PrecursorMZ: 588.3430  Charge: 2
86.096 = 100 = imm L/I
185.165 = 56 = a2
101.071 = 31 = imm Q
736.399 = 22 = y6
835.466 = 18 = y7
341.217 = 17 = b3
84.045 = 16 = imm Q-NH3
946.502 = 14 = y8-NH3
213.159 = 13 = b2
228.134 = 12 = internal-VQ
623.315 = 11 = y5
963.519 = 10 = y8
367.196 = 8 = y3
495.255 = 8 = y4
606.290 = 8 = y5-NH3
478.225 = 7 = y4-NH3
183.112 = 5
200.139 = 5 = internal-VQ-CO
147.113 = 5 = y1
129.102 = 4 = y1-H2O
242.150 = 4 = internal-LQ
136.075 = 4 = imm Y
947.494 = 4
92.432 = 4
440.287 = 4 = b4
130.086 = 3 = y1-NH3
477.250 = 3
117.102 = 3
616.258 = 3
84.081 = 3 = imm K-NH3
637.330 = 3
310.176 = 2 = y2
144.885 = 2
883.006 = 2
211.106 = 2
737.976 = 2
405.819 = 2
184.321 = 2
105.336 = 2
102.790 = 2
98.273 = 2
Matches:
1. IVQVLQQGYK, very high
Modifications: none
Calculated monoisotopic mass: 1174.6710 Da
Precursor error: +0.4 ppm
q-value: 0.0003
From protein: Protein GrpE (grpE, P55970)
Residues: 163-172
Measured neutral mass: 1174.671 Da
Stretches of unproven order: I1-V2

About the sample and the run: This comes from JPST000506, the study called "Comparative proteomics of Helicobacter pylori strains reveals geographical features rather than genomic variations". The digest was prepared with trypsin.